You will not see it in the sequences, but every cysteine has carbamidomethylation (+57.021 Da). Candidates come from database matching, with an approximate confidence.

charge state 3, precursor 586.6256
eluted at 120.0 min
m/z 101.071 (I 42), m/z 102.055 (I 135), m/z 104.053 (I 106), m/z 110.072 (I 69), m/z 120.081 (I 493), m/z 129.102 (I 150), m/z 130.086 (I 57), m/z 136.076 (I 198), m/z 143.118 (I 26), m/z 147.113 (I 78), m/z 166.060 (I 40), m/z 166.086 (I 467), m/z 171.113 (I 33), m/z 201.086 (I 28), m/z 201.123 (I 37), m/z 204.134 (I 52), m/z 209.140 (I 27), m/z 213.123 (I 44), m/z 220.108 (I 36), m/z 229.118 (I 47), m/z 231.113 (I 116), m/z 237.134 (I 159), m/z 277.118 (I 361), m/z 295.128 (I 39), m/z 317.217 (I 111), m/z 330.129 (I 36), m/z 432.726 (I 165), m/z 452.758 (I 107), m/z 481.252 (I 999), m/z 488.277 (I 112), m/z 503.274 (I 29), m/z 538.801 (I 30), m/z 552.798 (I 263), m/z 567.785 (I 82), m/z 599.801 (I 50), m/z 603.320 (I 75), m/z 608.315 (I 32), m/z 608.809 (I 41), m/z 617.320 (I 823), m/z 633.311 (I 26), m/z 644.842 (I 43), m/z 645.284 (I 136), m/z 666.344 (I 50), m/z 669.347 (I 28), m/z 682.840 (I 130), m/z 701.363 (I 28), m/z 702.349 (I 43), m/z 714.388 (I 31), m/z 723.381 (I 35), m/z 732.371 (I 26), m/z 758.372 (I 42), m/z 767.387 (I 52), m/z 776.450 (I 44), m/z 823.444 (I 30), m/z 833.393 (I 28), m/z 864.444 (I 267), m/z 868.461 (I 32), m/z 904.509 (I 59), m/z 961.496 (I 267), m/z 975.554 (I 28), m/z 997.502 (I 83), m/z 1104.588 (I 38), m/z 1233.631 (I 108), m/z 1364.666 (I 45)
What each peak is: y1 = 166.086; y2 = 295.128; b2 = 237.134; b7 = 776.450; b8 = 904.509; b8^2 = 452.758; b9 = 975.554; b9^2 = 488.277; b10 = 1104.588; b10^2 = 552.798; b11 = 1233.631; b11^2 = 617.320; b12 = 1364.666; b12^2 = 682.840; b13^2 = 732.371; y2-18 = 277.118; b11-18^2 = 608.315; b11-17^2 = 608.809; a2 = 209.140; internal-GL-28 = 143.118; internal-GL = 171.113; internal-AE = 201.086; internal-VE-28 = 201.123; internal-VE = 229.118; internal-AEE = 330.129; imm Q = 101.071; imm E = 102.055; imm M = 104.053; imm H = 110.072; imm F = 120.081
What it could be:
1. VHGLRNVQAEEMVEF (prob. 99%)
Modifications: none; Monoisotopic mass: 1756.8567 Da; Mass error: -1.0 ppm; Intensity explained: 53%; Backbone bonds with an ion: 9 of 14; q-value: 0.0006; Observed mass: 1756.855 Da; Termini: one end was not made by the enzyme; Order not shown by the fragments: V1-H2, G3-V7

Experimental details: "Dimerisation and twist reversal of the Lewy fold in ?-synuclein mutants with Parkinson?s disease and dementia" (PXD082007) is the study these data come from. Organism(s): Homo sapiens. Recorded for this sample: material: brain; extract: sarkosyl-insoluble fraction; method: label-free LC-MS/MS, Q Exactive Plus. Proteolysis: trypsin. Fragment ions were generated by HCD.